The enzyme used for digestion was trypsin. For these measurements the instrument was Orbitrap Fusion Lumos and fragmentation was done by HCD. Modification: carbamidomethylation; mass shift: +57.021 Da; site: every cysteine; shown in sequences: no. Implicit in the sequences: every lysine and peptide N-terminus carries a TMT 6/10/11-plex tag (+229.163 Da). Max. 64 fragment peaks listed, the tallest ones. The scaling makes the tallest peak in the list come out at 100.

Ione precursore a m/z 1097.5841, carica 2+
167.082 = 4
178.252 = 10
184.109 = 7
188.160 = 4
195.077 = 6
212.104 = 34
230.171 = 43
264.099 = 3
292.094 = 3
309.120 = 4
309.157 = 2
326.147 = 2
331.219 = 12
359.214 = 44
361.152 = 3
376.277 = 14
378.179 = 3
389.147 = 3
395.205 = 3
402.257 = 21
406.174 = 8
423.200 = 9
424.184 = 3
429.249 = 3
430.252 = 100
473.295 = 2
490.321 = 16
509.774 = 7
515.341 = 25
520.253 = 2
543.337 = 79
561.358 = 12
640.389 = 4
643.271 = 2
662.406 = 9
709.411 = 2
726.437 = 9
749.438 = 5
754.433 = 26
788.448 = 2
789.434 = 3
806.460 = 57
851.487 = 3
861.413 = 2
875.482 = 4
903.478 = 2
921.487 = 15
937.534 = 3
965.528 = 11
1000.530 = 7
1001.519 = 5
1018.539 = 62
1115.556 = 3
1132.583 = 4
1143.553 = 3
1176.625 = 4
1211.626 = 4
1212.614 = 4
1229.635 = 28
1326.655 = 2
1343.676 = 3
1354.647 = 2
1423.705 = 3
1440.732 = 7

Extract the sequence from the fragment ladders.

The 2+ precursor ion, m/z 1097.5841, has neutral mass 2193.154 Da.

y ladder from the C-terminus, baseline water + proton = 19.018:
y1 376.277: +357.259 = K(+229.16)
y2 490.321: +114.044 = N
y3 561.358: +71.037 = A
y4 662.406: +101.048 = T
y5 749.438: +87.032 = S
y6 806.460: +57.022 = G
y7 921.487: +115.027 = perhaps D
y8 1018.539: +97.052 = P
y9 1132.583: +114.044 = N
y10 1229.635: +97.052 = P
y11 1343.676: +114.041 = N
y12 1440.732: +97.056 = P
From: last y ion; to: whole peptide (MH+); difference: 753.43 = an unassigned stretch

Start at 1.007 (a proton) and follow the b series from the N-terminus:
b1 359.214: +358.207 = E with the terminal +229.16
b2 430.252: +71.038 = A
b3 543.337: +113.085 = L/I
b4 640.389: +97.052 = P
b5 754.433: +114.044 = N
b6 851.487: +97.054 = P
b7 965.528: +114.041 = N
b9 1176.625: +211.097 = perhaps N + P (order unknown)

Combined: EALPNPNPNP<115.027>GSTANK. These steps give only the mass of each gap. I and L are not distinguished.

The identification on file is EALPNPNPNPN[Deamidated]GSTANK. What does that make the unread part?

N[Deamidated] weighs 115.027, for the gap of 115.027.
Whole peptide: calculated 2193.143 Da, measured 2193.154.

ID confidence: firm
Peak labels: int PN-CO = 184.11 | int PN = 212.10 | tag ion = 230.17 | int PNP = 309.16 | int NPN = 326.15 | a1 = 331.22 | b1 = 359.21 | y1 = 376.28 | a2 = 402.26 | int PNPN = 423.20 | int PNPN[Deamidated] = 424.18 | b2 = 430.25 | y2-NH3 = 473.30 | y2 = 490.32 | y8^2 = 509.77 | a3 = 515.34 | int PNPNP = 520.25 | b3 = 543.34 | y3 = 561.36 | b4 = 640.39 | y4 = 662.41 | a5 = 726.44 | y5 = 749.44 | b5 = 754.43 | y6-H2O = 788.45 | y6-NH3 = 789.43 | y6 = 806.46 | b6 = 851.49 | y7-H2O = 903.48 | y7 = 921.49 | a7 = 937.53 | b7 = 965.53 | y8-H2O = 1000.53 | y8-NH3 = 1001.52 | y8 = 1018.54 | y9-NH3 = 1115.56 | y9 = 1132.58 | b9 = 1176.63 | y10-H2O = 1211.63 | y10-NH3 = 1212.61 | y10 = 1229.64 | y11-NH3 = 1326.66 | y11 = 1343.68 | y12-NH3 = 1423.71 | y12 = 1440.73